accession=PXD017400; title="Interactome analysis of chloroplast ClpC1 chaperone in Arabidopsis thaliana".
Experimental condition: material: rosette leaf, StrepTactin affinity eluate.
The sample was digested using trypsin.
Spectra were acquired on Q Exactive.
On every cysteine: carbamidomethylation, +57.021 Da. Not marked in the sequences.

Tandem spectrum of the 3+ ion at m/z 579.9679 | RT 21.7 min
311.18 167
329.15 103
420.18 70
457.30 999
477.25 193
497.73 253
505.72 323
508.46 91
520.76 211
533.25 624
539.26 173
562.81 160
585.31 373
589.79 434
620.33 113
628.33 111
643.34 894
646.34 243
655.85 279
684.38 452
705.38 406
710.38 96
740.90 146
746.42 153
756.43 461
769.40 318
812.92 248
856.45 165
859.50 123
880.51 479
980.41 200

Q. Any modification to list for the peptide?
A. Yes - acetylation on the N-terminus.

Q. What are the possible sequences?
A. [Acetyl]-ASGAVADHQIEAVSGKR (prob. 0.99)

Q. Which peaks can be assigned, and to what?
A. y7 (746.42), y8 (859.50), y10++ (562.81), y11++ (620.33), y12++ (655.85), y13++ (705.38), y14++ (740.90), y15++ (769.40), y16++ (812.92), b4 (329.15)

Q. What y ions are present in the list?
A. y7, y8, y10, y11, y12, y13, y14, y15 and y16.

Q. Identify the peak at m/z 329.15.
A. m/z 329.15: b4, the first 4 residues (ASGA), charge 1+.